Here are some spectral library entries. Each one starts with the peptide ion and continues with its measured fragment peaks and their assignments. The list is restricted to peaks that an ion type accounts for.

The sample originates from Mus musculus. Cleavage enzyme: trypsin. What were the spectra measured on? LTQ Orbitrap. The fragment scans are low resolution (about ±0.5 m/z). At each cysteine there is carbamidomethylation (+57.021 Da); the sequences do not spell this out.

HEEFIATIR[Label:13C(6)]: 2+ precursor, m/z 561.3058
- 239.15 | 3.1 a2
- 267.14 | 22.4 b2
- 378.14 | 20.6 b3-H2O
- 395.22 | 8.3 y3
- 396.15 | 4.7 b3
- 466.27 | 13.6 y4
- 552.01 | 73.9 prec-H2O++
- 579.34 | 10.7 y5
- 628.28 | 3.1 a5
- 656.26 | 6.0 b5
- 726.41 | 30.3 y6
- 727.49 | 9.6 y6 M+1
- 828.25 | 3.9 b7
- 837.44 | 5.3 y7-H2O
- 855.48 | 100.0 y7
- 856.59 | 9.1 y7 M+1
- 984.46 | 48.4 y8
- 985.65 | 7.6 y8 M+1
Confidence in the match: high

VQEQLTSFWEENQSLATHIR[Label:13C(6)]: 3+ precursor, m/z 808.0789
- 532.20 | 2.0 y4
- 598.18 | 3.7 b5
- 652.31 | 2.3 y11++
- 698.31 | 2.1 y6-H2O
- 745.28 | 4.9 y12++
- 769.21 | 8.4 b7-NH3 or y19-H2O+++
- 775.04 | 3.5 y19+++
- 862.42 | 17.1 y14++
- 912.95 | 38.8 y15++
- 969.47 | 20.7 y16++
- 1033.25 | 13.6 y17++
- 1088.85 | 14.7 y18-H2O++
- 1098.09 | 100.0 y18++
Confidence in the match: high

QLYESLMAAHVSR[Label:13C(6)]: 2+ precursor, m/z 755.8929
- 268.21 | 4.3 y2
- 367.30 | 4.9 y3
- 504.23 | 19.5 y4
- 534.26 | 4.2 b4
- 575.39 | 11.8 y5
- 646.30 | 16.7 y6
- 717.26 | 4.9 b6-NH3
- 746.75 | 100.0 prec-H2O++
- 777.35 | 18.7 y7
- 890.35 | 5.4 y8
- 919.34 | 4.9 b8-NH3
- 977.57 | 8.0 y9
- 989.57 | 3.3 b9-H2O
- 1106.55 | 4.4 y10
- 1269.66 | 7.1 y11
Confidence in the match: high